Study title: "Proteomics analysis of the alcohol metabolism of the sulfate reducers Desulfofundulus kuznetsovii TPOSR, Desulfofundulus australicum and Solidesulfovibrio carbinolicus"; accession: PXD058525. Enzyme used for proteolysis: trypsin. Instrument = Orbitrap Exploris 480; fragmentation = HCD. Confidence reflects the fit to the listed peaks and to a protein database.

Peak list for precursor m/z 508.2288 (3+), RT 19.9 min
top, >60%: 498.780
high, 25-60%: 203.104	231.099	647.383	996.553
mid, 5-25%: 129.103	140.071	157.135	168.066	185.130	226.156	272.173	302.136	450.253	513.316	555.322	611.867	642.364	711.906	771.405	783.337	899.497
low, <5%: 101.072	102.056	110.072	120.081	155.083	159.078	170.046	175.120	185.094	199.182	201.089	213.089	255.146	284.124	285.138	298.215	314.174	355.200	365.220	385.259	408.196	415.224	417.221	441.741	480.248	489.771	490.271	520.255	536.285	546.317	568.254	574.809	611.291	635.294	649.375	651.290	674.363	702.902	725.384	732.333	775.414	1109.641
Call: FHPGETAGDMDFAK
Chance of being right: 0.90
Elemental formula: C67H95N17O22S | Precursor mass error: +5.7 ppm | Matched intensity: 7% | Bonds covered: 6 of 13 | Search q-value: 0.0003 | From protein: Phosphoglycerate kinase (pgk, A0A4P6HL23) | Residues: 119-132 | Neutral mass: 1521.665 Da | Residues the ladder does not order: F1-H2, P3-E5, T6-A7, G8-D9, F12-K14
Assignments: immonium E 102.056, immonium H 110.072, immonium F 120.081, y1-H2O 129.103, b2 285.138, y3 365.220, y4 480.248, b5 568.254, y5 611.291, b6-H2O 651.290, y7 783.337
Likely co-fragmented peptide: TEALLPKEEQIPR, charge 3, m/z 508.62; its peaks: y1 175.120, b2 231.099, y2 272.173, b3 302.136, y3 385.259, b4 415.224, y4 513.316, y5 642.364, y6 771.405, y7 899.497, y8 996.553, y9 1109.641